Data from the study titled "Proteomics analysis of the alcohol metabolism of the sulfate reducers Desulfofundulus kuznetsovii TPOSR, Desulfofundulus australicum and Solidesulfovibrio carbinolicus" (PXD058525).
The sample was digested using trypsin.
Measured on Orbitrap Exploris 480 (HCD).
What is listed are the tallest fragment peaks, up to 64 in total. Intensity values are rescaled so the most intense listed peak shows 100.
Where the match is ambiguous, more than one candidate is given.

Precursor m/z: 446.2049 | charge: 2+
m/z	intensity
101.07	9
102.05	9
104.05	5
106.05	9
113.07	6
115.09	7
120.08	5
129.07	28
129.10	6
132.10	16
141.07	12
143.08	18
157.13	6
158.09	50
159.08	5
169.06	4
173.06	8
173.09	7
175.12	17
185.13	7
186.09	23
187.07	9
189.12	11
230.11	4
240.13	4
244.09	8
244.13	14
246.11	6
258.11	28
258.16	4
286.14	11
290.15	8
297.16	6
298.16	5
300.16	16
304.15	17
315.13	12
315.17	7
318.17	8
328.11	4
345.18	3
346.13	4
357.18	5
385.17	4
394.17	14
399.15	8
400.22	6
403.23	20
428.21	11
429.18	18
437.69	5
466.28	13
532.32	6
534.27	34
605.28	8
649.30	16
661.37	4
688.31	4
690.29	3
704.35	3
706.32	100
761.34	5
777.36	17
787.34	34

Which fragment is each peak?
{"175.12": "y1", "290.15": "y2", "403.23": "y3", "534.27": "y4", "649.30": "y5", "706.32": "y6", "777.36": "y7", "186.09": "b2", "688.31": "y6-H2O", "169.06": "b2-NH3", "158.09": "a2", "437.69": "parent-NH3 2+", "244.09": "int(AGD)", "104.05": "M immonium"}

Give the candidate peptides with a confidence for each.
NAGDMIDR
Match confidence: almost certain

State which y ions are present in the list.
y1, y2, y3, y4, y5, y6 and y7.